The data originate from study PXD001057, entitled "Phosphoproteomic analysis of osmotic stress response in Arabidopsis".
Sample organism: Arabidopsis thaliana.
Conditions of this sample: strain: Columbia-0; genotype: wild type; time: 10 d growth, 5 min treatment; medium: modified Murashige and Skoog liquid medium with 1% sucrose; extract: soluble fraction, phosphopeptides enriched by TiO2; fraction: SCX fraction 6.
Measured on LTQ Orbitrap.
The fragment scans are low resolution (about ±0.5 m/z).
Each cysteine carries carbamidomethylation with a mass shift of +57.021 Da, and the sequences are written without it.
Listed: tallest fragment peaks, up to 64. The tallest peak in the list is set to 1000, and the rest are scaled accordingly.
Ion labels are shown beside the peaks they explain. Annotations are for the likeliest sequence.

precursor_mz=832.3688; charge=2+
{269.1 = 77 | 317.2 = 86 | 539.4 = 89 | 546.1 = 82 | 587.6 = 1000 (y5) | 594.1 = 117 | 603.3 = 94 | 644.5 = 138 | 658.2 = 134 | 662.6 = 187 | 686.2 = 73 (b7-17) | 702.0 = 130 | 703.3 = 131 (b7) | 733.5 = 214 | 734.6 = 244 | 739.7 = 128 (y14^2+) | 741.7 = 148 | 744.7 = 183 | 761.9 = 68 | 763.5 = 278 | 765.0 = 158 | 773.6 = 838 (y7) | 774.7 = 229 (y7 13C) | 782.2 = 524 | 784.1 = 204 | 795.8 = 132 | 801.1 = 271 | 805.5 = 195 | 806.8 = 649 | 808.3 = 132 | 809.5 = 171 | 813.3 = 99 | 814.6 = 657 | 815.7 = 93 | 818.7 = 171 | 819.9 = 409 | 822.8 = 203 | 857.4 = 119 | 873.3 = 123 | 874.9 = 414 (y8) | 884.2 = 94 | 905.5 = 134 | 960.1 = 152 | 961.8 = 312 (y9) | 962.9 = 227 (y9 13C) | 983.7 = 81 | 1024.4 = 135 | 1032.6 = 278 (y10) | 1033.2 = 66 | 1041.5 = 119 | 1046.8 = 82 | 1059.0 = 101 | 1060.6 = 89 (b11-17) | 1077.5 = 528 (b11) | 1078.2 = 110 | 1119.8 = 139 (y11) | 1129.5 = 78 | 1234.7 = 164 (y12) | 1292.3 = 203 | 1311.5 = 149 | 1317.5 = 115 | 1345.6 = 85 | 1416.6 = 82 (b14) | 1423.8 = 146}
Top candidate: N[Deamidated]ANEDSASTGEPIETK [65%] or NAN[Deamidated]EDSASTGEPIETK [30%]
From protein: Brefeldin A-inhibited guanine nucleotide-exchange protein 5 (BIG5, F4IXW2)